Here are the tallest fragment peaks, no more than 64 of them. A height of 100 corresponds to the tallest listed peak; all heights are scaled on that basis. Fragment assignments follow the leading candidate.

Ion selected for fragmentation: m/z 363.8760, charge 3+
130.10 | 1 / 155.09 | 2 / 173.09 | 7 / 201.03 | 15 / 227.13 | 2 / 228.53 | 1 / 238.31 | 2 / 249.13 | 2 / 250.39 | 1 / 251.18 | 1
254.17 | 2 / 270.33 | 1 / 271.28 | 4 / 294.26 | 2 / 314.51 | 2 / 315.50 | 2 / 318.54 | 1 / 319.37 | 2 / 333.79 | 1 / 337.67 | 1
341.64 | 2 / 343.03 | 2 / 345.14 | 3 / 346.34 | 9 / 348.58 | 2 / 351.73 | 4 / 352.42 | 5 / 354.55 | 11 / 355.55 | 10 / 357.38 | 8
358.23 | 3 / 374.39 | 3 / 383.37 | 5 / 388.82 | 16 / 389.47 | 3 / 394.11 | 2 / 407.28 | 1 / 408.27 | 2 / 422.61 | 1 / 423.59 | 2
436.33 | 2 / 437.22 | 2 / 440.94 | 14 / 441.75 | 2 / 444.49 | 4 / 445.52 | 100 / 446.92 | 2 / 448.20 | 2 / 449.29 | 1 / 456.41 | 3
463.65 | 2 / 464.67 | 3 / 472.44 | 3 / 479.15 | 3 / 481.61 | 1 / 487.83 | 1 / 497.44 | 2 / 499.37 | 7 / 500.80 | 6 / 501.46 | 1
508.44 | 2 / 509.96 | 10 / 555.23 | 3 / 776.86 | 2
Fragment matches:
173.09	a2
201.03	b2
238.31	y4++
345.14	y6++
351.73	b7++
388.82	y7++
445.52	y8++
472.44	b9++
509.96	y9++
Likeliest peptide: AEISVDSIKK 99%
Molecular formula: C47H84N12O17
Monoisotopic mass: 1088.6077 Da
Order taken from the database: V5-D6, I8-K9

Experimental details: Species in the dataset: Bathymodiolus thermophilus and Bathymodiolus azoricus. Sample details: material: gill tissue. Enzyme used for proteolysis: trypsin. Low-resolution MS/MS; allow 0.5 m/z on fragment masses.